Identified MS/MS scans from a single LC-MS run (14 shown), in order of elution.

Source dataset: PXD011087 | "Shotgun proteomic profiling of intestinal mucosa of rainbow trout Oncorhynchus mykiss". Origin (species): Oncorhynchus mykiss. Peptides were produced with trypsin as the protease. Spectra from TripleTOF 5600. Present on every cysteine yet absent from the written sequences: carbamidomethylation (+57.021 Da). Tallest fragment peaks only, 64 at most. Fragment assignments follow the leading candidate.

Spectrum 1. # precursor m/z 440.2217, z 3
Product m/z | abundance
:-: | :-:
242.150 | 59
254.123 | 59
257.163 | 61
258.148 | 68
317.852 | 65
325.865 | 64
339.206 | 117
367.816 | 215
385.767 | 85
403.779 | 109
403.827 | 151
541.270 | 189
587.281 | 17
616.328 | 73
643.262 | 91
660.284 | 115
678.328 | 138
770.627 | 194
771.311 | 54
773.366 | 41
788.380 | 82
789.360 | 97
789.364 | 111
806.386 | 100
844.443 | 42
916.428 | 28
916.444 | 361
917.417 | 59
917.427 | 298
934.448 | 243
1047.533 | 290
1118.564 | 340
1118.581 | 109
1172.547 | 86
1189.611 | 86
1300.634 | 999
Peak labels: [(541.270, "y4"), (678.328, "y5"), (806.386, "y6"), (934.448, "y7"), (1047.533, "y8"), (1118.564, "y9"), (1189.611, "y10"), (1172.547, "b10"), (257.163, "y2-18"), (258.148, "y2-17"), (788.380, "y6-18"), (789.364, "y6-17"), (916.444, "y7-18"), (917.417, "y7-17"), (242.150, "int. LQ")]
Potential peptides: {"EAALQQHHEQK": 0.99}
Precursor mass error: +0.5 ppm
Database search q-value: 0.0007
Source protein: Eukaryotic translation initiation factor 3 subunit B (EIF3B, A0A8K9XTR9)
Protein's organism: Oncorhynchus mykiss
Order not fixed by the main ion series: H8-Q10

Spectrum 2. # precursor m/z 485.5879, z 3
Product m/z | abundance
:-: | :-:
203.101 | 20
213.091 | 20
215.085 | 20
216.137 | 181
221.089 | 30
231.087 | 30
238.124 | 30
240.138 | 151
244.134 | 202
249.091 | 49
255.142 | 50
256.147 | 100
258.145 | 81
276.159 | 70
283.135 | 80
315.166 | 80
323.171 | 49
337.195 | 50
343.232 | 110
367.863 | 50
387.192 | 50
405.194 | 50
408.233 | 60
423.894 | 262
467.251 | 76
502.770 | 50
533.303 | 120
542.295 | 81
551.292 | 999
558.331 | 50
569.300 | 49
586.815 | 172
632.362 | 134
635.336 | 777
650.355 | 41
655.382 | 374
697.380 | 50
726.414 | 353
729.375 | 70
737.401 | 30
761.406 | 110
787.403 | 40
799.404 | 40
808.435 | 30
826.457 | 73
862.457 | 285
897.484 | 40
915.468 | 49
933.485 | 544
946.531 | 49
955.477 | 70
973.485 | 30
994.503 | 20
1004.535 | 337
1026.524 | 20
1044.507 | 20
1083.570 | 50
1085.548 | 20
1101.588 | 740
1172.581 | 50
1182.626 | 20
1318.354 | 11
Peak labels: [(276.159, "y2"), (405.194, "y3"), (203.101, "y3^2"), (533.303, "y4"), (632.362, "y5"), (761.406, "y6"), (862.457, "y7"), (933.485, "y8"), (467.251, "y8^2"), (1004.535, "y9"), (502.770, "y9^2"), (1101.588, "y10"), (551.292, "y10^2"), (586.815, "y11^2"), (635.336, "y12^2"), (423.894, "y12^3"), (283.135, "b3"), (258.145, "y2-18"), (387.192, "y3-18"), (915.468, "y8-18"), (1083.570, "y10-18"), (542.295, "y10-18^2"), (255.142, "a3")]
Potential peptides: {"NAPAPAATEVKEEK": 0.99}
Precursor mass error: +0.4 ppm
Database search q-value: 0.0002
Source protein: S100 calcium binding protein U (GSONMT00064277001, A0A060VP17)
Protein's organism: Oncorhynchus mykiss
Order not fixed by the main ion series: N1-A2, E13-K14

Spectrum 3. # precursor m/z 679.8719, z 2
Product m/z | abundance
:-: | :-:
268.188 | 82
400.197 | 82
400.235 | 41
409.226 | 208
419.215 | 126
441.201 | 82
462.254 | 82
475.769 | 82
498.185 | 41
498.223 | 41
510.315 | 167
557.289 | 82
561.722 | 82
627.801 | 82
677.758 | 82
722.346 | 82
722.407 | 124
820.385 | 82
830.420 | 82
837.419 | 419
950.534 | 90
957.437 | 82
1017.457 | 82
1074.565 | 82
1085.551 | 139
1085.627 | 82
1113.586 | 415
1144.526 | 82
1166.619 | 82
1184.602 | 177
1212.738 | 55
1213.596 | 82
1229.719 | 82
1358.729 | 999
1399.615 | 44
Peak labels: [(1074.565, "y9"), (510.315, "b4"), (722.407, "b6"), (837.419, "b7"), (419.215, "b7^2"), (1113.586, "b9"), (557.289, "b9^2"), (820.385, "b7-17"), (441.201, "int. PDDL")]
Potential peptides: {"RKPQPDDLYVK": 0.98}
Precursor mass error: -4.5 ppm
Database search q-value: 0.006
Order not fixed by the main ion series: R1-K2, P3-Q4, P5-D6, L8-Y9, V10-K11

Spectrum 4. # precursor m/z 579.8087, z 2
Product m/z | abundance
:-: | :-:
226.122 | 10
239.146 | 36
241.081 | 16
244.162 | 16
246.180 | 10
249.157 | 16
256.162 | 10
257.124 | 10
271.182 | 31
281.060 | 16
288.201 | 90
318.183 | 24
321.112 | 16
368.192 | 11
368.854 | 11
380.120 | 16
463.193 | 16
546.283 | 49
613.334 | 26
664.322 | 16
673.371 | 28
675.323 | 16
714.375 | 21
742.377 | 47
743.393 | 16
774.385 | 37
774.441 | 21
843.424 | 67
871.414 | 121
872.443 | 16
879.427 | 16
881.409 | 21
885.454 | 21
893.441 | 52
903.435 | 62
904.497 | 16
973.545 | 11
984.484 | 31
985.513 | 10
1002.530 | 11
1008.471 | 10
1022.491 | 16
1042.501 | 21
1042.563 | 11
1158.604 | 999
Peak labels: [(288.201, "y2"), (546.283, "y4"), (675.323, "y5"), (903.435, "y7"), (1002.530, "y8"), (613.334, "b5"), (742.377, "b6"), (871.414, "b7"), (984.484, "b8"), (271.182, "y2-17"), (239.146, "b2-17"), (714.375, "a6"), (1158.604, "precursor")]
Potential peptides: {"RVVEEEELR": 0.98}
Precursor mass error: -1.0 ppm
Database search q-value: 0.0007
Order not fixed by the main ion series: V3-E4

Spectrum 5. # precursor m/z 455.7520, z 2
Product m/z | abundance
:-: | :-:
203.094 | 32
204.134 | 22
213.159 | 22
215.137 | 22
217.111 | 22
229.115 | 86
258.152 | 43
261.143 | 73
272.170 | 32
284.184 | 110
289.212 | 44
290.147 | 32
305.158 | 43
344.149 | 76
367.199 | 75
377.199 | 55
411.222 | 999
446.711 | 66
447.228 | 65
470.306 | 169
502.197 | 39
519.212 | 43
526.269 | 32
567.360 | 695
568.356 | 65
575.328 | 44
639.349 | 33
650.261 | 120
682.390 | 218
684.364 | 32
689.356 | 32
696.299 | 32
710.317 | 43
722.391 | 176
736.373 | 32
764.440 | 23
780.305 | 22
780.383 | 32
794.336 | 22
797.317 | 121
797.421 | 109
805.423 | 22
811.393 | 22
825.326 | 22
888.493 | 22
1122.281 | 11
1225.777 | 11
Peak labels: [(470.306, "y4"), (567.360, "y5"), (284.184, "y5^2"), (682.390, "y6"), (797.421, "y7"), (229.115, "b2"), (344.149, "b3"), (736.373, "b7"), (780.383, "y7-17")]
Potential peptides: {"LDDPPVVR": 0.99}
Precursor mass error: -2.8 ppm
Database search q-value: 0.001
Source protein: Ig-like domain-containing protein (LOC110520565, A0A8K9V1L5)
Protein's organism: Oncorhynchus mykiss
Order not fixed by the main ion series: P5-V7

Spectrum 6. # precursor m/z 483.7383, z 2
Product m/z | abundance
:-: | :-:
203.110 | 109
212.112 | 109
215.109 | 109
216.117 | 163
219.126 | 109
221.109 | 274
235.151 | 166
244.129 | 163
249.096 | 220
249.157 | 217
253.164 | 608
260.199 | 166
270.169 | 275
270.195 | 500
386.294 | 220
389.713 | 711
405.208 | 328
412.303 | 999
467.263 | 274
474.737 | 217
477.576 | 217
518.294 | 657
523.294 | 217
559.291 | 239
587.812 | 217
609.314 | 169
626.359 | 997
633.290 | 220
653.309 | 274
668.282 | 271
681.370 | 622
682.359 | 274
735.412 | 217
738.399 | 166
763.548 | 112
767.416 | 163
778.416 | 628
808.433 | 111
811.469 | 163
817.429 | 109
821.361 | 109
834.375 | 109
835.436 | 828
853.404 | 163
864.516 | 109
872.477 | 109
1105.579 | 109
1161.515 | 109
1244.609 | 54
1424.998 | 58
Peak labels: [(405.208, "y3"), (518.294, "y4"), (681.370, "y5"), (778.416, "y6"), (389.713, "y6^2"), (835.436, "y7"), (817.429, "y7-18"), (474.737, "precursor-18^2")]
Potential peptides: {"MGPYLTER": 0.99}
Precursor mass error: -2.1 ppm
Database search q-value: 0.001
Order not fixed by the main ion series: T6-R8

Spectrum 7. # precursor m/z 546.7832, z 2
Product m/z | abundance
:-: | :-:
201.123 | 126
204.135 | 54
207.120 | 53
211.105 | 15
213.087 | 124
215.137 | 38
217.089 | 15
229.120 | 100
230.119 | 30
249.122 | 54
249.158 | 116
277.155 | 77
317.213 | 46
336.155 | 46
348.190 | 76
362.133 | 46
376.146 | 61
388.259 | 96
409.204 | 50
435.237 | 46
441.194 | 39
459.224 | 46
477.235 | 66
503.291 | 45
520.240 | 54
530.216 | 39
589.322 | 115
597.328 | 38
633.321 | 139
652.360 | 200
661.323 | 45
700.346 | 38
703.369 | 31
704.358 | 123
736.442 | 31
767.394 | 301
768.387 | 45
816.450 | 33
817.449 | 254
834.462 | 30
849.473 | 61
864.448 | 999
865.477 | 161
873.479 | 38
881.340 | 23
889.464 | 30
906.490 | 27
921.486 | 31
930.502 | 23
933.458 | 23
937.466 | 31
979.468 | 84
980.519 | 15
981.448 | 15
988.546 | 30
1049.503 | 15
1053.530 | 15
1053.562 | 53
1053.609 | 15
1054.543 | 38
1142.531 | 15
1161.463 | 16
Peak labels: [(204.135, "y2"), (317.213, "y3"), (388.259, "y4"), (652.360, "y6"), (767.394, "y7"), (864.448, "y8"), (979.468, "y9"), (229.120, "b2"), (441.194, "b4"), (211.105, "b2-18"), (201.123, "a2"), (213.087, "int. DP"), (336.155, "int. YTA"), (661.323, "int. PDYTAL")]
Potential peptides: {"LDPDYTALGK": 0.99}
Precursor mass error: +1.8 ppm
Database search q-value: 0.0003
Order not fixed by the main ion series: Y5-T6, G9-K10

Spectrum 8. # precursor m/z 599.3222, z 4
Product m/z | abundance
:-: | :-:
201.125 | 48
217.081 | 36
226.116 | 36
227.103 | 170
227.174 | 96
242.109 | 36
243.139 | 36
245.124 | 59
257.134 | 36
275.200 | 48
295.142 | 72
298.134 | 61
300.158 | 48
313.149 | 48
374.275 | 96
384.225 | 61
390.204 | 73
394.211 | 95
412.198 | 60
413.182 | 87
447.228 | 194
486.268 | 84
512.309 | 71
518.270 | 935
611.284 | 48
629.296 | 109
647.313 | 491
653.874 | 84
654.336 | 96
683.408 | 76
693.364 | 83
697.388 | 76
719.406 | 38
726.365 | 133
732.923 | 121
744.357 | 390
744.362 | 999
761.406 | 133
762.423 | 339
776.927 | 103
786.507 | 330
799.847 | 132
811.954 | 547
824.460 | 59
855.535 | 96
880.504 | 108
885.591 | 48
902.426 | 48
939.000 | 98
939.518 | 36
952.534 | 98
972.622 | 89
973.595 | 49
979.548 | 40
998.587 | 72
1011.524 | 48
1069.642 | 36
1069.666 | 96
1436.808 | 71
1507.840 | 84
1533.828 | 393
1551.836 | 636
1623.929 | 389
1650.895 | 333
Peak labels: [(390.204, "y3"), (447.228, "y4"), (518.270, "y5"), (647.313, "y6"), (744.362, "y7"), (227.174, "b2"), (653.874, "b11^2"), (697.388, "b12^2"), (1551.836, "b14"), (1650.895, "b15"), (939.000, "b17^2"), (245.124, "y2-17"), (629.296, "y6-18"), (726.365, "y7-18"), (880.504, "b7-17"), (1533.828, "b14-18"), (227.103, "int. PE"), (313.149, "int. PTN")]
Potential peptides: {"IINFRPRPPTNSASVPEAGQSR": 0.90}
Precursor mass error: +1.4 ppm
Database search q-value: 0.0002
Source protein: Sodium/potassium-transporting ATPase subunit beta (LOC110523046, A0A8C7LZH7)
Protein's organism: Oncorhynchus mykiss
Order not fixed by the main ion series: N3-N11, A13-S14, Q20-R22

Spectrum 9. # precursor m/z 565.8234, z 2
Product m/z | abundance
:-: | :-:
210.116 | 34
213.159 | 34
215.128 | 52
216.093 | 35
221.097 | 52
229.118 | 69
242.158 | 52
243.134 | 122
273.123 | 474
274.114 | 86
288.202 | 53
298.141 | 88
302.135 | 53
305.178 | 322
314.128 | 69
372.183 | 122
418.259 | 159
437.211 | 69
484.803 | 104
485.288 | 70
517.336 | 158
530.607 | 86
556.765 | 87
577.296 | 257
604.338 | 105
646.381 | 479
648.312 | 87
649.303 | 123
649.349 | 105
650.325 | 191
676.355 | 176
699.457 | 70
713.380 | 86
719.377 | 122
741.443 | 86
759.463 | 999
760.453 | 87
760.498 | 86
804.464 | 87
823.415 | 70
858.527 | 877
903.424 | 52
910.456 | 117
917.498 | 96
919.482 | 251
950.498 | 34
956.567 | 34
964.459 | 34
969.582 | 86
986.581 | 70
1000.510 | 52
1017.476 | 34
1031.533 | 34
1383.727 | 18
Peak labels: [(305.178, "y3"), (418.259, "y4"), (517.336, "y5"), (646.381, "y6"), (759.463, "y7"), (858.527, "y8"), (986.581, "y9"), (273.123, "b3"), (372.183, "b4"), (713.380, "b7"), (741.443, "y7-18"), (485.288, "y9-17^2"), (213.159, "int. VL"), (229.118, "int. EV"), (243.134, "int. LE")]
Potential peptides: {"SGQVLEVIGTK": 0.99}
Precursor mass error: -1.8 ppm
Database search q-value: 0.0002
Order not fixed by the main ion series: S1-G2, G9-K11

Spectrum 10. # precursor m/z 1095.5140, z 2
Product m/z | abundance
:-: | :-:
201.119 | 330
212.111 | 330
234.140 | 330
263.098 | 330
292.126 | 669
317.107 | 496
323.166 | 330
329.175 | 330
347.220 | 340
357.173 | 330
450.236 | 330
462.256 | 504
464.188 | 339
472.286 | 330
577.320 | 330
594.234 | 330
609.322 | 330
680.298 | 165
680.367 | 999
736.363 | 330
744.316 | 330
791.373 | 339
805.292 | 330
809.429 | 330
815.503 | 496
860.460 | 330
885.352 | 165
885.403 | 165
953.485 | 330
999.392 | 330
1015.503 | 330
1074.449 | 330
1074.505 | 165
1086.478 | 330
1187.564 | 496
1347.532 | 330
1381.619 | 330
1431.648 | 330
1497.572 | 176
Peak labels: [(234.140, "y2"), (462.256, "y4"), (609.322, "y5"), (680.367, "y6"), (1187.564, "y10"), (472.286, "b4"), (1381.619, "b12")]
Potential peptides: {"KETISNSQDSYQEAFDISK": 0.90}
Precursor mass error: +0.5 ppm
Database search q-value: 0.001
Order not fixed by the main ion series: K1-I4, S5-D9, S10-Q12, D16-I17, S18-K19

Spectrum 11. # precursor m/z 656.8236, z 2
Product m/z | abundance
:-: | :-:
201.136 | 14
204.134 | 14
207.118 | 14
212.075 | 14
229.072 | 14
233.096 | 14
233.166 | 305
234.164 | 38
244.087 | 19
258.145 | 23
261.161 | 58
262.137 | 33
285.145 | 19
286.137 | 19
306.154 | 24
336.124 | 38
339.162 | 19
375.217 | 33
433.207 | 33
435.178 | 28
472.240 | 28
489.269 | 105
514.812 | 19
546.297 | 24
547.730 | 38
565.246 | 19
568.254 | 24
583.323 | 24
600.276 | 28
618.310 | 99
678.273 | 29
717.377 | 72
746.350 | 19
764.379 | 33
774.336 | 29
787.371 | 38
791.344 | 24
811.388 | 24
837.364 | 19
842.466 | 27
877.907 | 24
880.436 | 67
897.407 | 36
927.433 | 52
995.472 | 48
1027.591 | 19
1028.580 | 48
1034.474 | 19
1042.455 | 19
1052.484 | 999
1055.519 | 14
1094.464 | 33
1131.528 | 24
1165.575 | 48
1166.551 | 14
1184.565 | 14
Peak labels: [(262.137, "y2"), (375.217, "y3"), (489.269, "y4"), (618.310, "y5"), (717.377, "y6"), (880.436, "y7"), (995.472, "y8"), (1052.484, "y9"), (1165.575, "y10"), (261.161, "b2"), (433.207, "b4"), (1166.551, "b10"), (472.240, "y4-17"), (1034.474, "b9-17"), (233.166, "a2")]
Potential peptides: {"FIGDYVENLDK": 0.99}
Precursor mass error: -1.5 ppm
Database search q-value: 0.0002
Order not fixed by the main ion series: none

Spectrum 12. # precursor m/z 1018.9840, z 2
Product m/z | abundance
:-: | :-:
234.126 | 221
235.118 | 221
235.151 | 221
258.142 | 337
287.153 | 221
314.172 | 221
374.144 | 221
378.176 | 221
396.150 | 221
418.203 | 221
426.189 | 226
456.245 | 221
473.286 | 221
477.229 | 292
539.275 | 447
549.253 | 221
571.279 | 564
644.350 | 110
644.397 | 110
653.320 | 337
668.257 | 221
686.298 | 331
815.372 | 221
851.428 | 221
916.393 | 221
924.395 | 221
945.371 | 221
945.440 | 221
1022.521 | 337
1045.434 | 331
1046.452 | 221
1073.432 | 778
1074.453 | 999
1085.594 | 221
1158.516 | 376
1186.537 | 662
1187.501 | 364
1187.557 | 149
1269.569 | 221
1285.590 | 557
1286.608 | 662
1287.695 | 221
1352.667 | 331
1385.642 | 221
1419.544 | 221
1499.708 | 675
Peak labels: [(653.320, "y5"), (571.279, "b5"), (686.298, "b6"), (1073.432, "b9"), (1186.537, "b10"), (1285.590, "b11"), (1499.708, "b13"), (258.142, "y2-18"), (314.172, "int. VVD")]
Potential peptides: {"LRGEDDEEELVVDYVEK": 0.90}
Precursor mass error: -2.5 ppm
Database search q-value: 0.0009
Order not fixed by the main ion series: L1-D5, Y14-K17

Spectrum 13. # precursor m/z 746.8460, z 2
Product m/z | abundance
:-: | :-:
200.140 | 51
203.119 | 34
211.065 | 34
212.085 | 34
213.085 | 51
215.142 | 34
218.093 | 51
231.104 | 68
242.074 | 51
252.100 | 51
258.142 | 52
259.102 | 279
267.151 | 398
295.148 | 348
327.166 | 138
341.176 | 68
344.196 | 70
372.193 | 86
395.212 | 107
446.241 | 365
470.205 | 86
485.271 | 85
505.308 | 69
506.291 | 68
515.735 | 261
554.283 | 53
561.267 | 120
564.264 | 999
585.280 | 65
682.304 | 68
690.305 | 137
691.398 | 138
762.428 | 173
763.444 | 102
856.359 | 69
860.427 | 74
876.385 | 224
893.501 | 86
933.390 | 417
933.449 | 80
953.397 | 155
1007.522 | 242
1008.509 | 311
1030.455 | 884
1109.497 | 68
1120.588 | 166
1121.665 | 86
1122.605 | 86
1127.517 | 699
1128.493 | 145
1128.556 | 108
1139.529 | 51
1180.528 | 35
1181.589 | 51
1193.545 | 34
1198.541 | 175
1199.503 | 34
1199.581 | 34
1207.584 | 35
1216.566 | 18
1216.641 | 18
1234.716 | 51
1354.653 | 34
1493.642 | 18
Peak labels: [(446.241, "y4"), (561.267, "y5"), (690.305, "y6"), (876.385, "y7"), (933.390, "y8"), (1030.455, "y9"), (515.735, "y9^2"), (1127.517, "y10"), (564.264, "y10^2"), (1198.541, "y11"), (295.148, "b2"), (372.193, "y3-17"), (1109.497, "y10-18"), (1180.528, "y11-18"), (267.151, "a2"), (470.205, "int. PGWE")]
Potential peptides: {"FFAPPGWEDGVDR": 0.99}
Precursor mass error: -0.6 ppm
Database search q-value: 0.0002
Order not fixed by the main ion series: G10-R13

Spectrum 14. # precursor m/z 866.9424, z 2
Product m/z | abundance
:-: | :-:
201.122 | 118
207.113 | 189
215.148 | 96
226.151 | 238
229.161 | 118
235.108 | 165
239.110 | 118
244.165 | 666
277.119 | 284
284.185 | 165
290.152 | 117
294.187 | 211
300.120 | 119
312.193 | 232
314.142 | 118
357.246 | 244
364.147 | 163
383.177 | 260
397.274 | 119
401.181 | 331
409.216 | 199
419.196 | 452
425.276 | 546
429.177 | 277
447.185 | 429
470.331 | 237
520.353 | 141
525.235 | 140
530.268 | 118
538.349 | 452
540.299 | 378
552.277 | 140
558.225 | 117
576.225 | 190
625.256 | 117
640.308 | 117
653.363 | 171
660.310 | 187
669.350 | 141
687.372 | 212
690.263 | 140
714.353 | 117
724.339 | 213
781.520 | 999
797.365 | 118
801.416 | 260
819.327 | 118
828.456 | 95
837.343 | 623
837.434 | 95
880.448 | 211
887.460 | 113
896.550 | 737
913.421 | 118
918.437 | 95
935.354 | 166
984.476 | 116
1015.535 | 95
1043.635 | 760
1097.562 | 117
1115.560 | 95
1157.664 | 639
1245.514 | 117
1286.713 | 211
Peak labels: [(244.165, "y2"), (357.246, "y3"), (470.331, "y4"), (781.520, "y7"), (896.550, "y8"), (1157.664, "y10"), (1286.713, "y11"), (300.120, "b3"), (447.185, "b4"), (576.225, "b5"), (690.263, "b6"), (837.343, "b7"), (429.177, "b4-18"), (558.225, "b5-18"), (819.327, "b7-18"), (935.354, "b8-17"), (312.193, "int. PTI"), (364.147, "int. SFE"), (425.276, "int. PTIL")]
Potential peptides: {"[Gln->pyro-Glu]-QTSFENFDPTILLPK": 0.99}
Precursor mass error: -1.0 ppm
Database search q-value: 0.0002
Order not fixed by the main ion series: Q1-S3, P9-I11, P14-K15